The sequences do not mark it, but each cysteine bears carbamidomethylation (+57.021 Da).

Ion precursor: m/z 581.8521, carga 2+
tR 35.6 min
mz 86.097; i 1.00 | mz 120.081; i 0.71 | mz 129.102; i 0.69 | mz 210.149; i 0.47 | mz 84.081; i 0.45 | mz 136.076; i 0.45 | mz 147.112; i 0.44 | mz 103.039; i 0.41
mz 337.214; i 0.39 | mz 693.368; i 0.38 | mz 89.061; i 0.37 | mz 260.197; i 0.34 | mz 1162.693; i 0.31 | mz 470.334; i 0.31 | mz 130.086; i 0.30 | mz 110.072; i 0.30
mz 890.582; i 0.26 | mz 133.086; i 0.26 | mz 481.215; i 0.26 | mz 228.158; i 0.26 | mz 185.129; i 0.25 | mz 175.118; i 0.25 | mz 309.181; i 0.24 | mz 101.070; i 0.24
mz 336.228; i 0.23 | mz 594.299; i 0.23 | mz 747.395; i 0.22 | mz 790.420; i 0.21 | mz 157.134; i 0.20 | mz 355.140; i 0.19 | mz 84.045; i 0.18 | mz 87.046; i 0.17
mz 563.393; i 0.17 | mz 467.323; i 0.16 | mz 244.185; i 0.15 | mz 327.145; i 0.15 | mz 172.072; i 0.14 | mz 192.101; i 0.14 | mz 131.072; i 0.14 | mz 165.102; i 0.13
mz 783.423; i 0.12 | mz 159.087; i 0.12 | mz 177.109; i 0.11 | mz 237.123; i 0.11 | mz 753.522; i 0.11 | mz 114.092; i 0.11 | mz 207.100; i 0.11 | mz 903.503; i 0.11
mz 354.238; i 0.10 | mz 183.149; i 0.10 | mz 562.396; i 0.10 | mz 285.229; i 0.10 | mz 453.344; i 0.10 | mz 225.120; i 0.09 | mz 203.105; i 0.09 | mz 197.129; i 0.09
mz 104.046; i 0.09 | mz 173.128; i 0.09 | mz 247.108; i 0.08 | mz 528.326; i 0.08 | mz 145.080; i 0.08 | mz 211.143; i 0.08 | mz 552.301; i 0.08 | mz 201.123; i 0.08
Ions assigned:
- immonium Q-NH3, 84.045
- immonium K-NH3, 84.081
- immonium L/I, 86.097
- immonium Q, 101.070
- immonium H, 110.072
- y1-H2O, 129.102
- y1-NH3, 130.086
- y1, 147.112
- y2, 260.197
- y4, 470.334
- b5, 481.215
- b6, 594.299
- b7, 693.368
- y7, 753.522
- b8, 790.420
- y8, 890.582
- b9, 903.503
- precursor, 1162.693
Top candidate: SGQHAIVPILK - almost certain, 99%
PTMs: none
Precursor error: +2.3 ppm
Bond coverage: 8 of 10
Neutral mass: 1161.690 Da

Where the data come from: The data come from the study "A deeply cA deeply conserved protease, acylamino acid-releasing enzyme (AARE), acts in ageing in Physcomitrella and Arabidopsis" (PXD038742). The study examines the role of acylamino acid-releasing enzymes (AARE), proteases acting on oxidized proteins, in plant ageing in the moss Physcomitrella and in Arabidopsis. Proteomics here covers immunoprecipitations of Citrine-tagged PpAARE isoforms from Physcomitrella protonema to identify the tagged protein and its interaction partners, including other AARE isoforms. Recorded for this sample: organism: Physcomitrella patens. Digestion enzyme: trypsin. Measurements were performed with Q Exactive as the instrument.